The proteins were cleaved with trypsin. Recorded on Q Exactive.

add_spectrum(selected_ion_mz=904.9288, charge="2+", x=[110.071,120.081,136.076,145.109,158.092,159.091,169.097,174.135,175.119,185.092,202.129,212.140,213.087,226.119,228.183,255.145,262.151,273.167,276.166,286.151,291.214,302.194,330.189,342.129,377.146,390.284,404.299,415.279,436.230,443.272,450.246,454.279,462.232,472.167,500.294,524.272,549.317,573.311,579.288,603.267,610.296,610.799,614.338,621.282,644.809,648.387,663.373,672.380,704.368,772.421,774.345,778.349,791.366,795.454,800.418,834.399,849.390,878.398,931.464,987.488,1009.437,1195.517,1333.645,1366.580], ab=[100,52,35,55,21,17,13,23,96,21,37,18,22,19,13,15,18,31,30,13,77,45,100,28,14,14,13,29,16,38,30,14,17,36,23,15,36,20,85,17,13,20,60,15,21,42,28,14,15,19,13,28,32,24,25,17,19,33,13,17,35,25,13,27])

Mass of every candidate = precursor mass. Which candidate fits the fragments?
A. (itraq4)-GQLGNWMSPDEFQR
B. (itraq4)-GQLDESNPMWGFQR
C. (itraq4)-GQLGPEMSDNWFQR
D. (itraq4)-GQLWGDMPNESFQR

A; (itraq4)-GQLGNWMSPDEFQR. b and y ion matches: 15 for A, 6 for B, 7 for C and 6 for D.

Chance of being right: 99%
Explained peaks:
120.08,imm(F)
145.11,cleaved tag
158.09,y1-NH3
159.09,imm(W)
174.14,a1
175.12,y1
185.09,internal-SP
202.13,b1
213.09,internal-PD
286.15,y2-NH3
302.19,a2
330.19,b2
342.13,internal-PDE
415.28,a3
443.27,b3
450.25,y3
500.29,b4
579.29,y4
614.34,b5
772.42,a6
774.35,y6-NH3
791.37,y6
800.42,b6
878.40,y7
931.46,b7
1009.44,y8
1195.52,y9
1366.58,y11